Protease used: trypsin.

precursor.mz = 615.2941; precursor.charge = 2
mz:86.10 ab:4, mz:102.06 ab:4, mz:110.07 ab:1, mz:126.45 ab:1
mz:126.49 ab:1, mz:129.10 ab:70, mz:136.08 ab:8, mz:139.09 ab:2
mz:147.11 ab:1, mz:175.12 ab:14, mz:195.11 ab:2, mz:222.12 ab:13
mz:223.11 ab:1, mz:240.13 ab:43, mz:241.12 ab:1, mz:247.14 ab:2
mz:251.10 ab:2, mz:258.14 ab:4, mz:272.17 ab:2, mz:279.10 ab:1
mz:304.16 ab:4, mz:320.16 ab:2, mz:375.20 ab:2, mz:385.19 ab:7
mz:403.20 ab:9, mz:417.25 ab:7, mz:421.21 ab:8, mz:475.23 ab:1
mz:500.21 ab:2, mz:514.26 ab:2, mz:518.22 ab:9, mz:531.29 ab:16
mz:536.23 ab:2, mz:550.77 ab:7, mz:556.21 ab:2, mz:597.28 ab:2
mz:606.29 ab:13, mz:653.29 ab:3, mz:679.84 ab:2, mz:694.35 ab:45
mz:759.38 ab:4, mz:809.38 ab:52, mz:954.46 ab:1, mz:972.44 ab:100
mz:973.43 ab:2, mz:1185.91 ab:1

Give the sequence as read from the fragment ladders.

With m/z 615.2941 and charge 2+, the precursor has a neutral mass of 1228.574 Da.

y ladder (C-terminus first), start = water + proton (19.018):
y1 175.12: +156.10 = R
y2 304.16: +129.04 = E
y3 417.25: +113.09 = L/I
y4 531.29: +114.04 = N
y5 694.35: +163.06 = Y
y6 809.38: +115.03 = D
y7 972.44: +163.06 = Y
From the last y ion to the intact peptide (MH+): 257.14 = tentatively E + K, or R + T, order unknown

Stepping through the b ions from the N-terminus, beginning from a proton (1.007):
b2 258.14: +257.13 = tentatively A + W, or E + K, or R + T, order unknown
b3 421.21: +163.07 = Y
b4 536.23: +115.02 = D

So far the sequence reads [257.13]YDYNLER, with masses in place of the unread parts. L = Leu or Ile.

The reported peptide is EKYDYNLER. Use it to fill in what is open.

- EK: calculated 257.138, observed 257.13
The peptide's calculated mass is 1228.572 Da.

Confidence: 99%
Matched peaks:
y1 175.12
y2 304.16
y3 417.25
y4 531.29
y5 694.35
y6 809.38
y7 972.44
y8²⁺ 550.77
b2 258.14
b3 421.21
b4 536.23
y4-NH3 514.26
b2-H2O 240.13
b2-NH3 241.12
b3-H2O 403.20
b4-H2O 518.22
a1 102.06
p-H2O²⁺ 606.29
internal YD-CO 251.10
internal YD 279.10
internal YDYN 556.21
imm L/I 86.10
imm Y 136.08